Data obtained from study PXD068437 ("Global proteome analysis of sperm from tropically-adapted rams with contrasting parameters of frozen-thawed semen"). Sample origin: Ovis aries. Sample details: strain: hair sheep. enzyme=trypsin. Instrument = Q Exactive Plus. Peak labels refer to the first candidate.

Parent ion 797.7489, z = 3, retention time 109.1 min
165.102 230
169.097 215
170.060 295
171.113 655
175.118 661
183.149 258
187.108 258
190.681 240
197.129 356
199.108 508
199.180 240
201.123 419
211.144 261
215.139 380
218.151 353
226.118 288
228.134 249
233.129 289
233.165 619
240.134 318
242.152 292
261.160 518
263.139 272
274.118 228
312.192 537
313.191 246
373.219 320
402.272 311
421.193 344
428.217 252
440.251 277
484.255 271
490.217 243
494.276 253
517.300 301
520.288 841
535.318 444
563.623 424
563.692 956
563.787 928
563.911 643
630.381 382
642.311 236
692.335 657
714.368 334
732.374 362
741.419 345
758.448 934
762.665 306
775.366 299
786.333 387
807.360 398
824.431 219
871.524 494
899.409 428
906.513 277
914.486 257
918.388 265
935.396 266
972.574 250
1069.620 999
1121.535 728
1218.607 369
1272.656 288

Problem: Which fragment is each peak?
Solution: y2 (218.15) | y4 (402.27) | y5 (517.30) | y6 (630.38) | y7 (758.45) | y8 (871.52) | y9 (972.57) | y10 (1069.62) | y10 2+ (535.32) | b2 (199.11) | b3 (312.19) | b6 (732.37) | y2-NH3 (201.12) | y7-NH3 (741.42) | b6-H2O (714.37) | b8-H2O (914.49) | a2 (171.11) | internal-IC[+57.0215]F (421.19) | internal-QIDA (428.22) | internal-PTIQ (440.25) | internal-PLIC[+57.0215] (484.26)

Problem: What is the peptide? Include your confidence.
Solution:
#1 TPLIC[+57.0215]FLSMGSDPTIQIDALAK (99%)

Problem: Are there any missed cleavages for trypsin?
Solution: Zero.